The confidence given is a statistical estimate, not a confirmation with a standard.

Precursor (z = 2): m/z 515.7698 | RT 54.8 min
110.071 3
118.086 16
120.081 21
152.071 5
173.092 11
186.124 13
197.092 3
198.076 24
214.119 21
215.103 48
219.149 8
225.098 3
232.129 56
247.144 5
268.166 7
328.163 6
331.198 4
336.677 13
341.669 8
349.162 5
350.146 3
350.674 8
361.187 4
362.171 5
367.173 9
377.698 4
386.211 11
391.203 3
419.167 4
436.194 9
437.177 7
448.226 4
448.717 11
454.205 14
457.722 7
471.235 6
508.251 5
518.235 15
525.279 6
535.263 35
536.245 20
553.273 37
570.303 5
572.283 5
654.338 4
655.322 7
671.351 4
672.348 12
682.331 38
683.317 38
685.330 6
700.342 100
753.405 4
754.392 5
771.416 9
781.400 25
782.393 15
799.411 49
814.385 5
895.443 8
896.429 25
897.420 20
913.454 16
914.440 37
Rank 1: QTHSVFVNV
Assignment confidence: high
Alternatives: -
Elemental formula: C46H71N13O14
Monoisotopic mass: 1029.5243 Da
Precursor mass error: +0.7 ppm
Protein match: Ribosome maturation protein SBDS (SBDS, Q9Y3A5)
Protein positions: 52-60
Taxon: Homo sapiens
Order not shown by the fragments: Q1-H3
Explained peaks: 118.086 (y(1)), 232.129 (y(2)), 331.198 (y(3)), 367.173 (b(3)), 454.205 (b(4)), 553.273 (b(5)), 700.342 (b(6)), 350.674 (b(6)(2+)), 799.411 (b(7)), 913.454 (b(8)), 214.119 (y(2)-H2O), 215.103 (y(2)-NH3), 349.162 (b(3)-H2O), 350.146 (b(3)-NH3), 436.194 (b(4)-H2O), 437.177 (b(4)-NH3), 535.263 (b(5)-H2O), 536.245 (b(5)-NH3), 682.331 (b(6)-H2O), 683.317 (b(6)-NH3), 341.669 (b(6)-H2O(2+)), 781.400 (b(7)-H2O), 391.203 (b(7)-H2O(2+)), 895.443 (b(8)-H2O), 896.429 (b(8)-NH3), 448.226 (b(8)-H2O(2+)), 448.717 (b(8)-NH3(2+)), 525.279 (a(5)), 672.348 (a(6)), 771.416 (a(7)), 219.149 (internal-VF-CO), 225.098 (internal-HS), 247.144 (internal-VF), 361.187 (internal-FVN), 471.235 (internal-HSVF), 110.071 (Imm-H), 120.081 (Imm-F)

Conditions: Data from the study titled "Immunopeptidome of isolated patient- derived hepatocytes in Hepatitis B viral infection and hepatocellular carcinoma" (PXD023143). Sample organism: Homo sapiens. The sample: extract: HLA-I bound peptides (immunoprecipitation). A protease was not used on the sample before the peptides were measured. Which instrument and fragmentation? Orbitrap Fusion Lumos and HCD.